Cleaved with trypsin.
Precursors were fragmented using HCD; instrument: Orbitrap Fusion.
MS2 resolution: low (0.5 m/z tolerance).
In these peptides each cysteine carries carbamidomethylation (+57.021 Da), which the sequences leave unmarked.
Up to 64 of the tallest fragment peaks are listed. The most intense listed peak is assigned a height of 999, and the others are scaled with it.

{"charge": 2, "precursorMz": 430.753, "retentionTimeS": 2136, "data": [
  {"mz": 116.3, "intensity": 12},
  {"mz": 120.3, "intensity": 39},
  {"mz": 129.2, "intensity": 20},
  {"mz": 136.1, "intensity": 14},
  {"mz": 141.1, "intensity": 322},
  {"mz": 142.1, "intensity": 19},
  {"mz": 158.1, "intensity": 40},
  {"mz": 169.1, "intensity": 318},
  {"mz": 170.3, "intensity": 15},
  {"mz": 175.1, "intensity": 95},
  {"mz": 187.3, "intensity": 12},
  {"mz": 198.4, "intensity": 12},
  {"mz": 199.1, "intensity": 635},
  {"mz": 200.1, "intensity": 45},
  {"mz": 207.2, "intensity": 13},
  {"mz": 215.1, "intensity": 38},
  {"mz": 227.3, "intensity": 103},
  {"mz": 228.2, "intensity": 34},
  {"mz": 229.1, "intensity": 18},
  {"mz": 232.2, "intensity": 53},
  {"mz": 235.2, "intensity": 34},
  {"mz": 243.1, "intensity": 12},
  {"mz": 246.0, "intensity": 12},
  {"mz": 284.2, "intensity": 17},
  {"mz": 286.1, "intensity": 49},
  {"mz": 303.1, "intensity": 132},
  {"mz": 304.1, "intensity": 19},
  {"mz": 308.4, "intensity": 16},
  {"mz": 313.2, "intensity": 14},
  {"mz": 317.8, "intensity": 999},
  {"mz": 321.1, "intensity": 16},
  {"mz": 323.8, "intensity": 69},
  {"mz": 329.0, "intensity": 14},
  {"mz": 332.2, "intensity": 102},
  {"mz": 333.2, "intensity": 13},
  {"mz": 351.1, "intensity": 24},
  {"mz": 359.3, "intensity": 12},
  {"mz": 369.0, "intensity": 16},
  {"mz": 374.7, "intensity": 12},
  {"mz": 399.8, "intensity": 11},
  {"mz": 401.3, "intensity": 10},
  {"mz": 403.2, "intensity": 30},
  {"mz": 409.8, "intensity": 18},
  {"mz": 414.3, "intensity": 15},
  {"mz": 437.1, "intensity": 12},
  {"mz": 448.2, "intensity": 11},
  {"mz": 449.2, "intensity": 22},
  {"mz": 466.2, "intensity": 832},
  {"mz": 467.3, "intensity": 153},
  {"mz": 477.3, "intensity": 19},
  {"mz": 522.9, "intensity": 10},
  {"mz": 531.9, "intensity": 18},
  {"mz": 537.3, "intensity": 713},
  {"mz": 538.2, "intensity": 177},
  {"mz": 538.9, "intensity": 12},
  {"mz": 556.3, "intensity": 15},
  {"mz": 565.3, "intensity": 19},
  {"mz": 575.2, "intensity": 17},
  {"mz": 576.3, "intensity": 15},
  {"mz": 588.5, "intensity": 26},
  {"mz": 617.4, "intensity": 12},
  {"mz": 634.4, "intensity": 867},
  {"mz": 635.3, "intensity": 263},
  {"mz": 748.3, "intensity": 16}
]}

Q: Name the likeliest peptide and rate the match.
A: LLPAYAGR
Estimated confidence: 99%

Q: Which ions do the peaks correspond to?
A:
175.1 → y1 +R
232.2 → y2 +G
303.1 → y3 +A
466.2 → y4 +Y
537.3 → y5 +A
634.4 → y6 +P
317.8 → y6++
227.3 → b2 +LL
158.1 → y1-NH3
215.1 → y2-NH3
286.1 → y3-NH3
449.2 → y4-NH3
199.1 → a2
467.3 → y4 M+1
538.2 → y5 M+1
635.3 → y6 M+1

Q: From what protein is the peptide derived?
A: Phosphoglycerate kinase (pgk, A9W5A7), residues 164 to 171.

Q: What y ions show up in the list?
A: y1, y2, y3, y4, y5 and y6.

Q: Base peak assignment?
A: The peak at m/z 317.8 is assigned to y6++, which represents the last 6 residues (PAYAGR), charge 2+.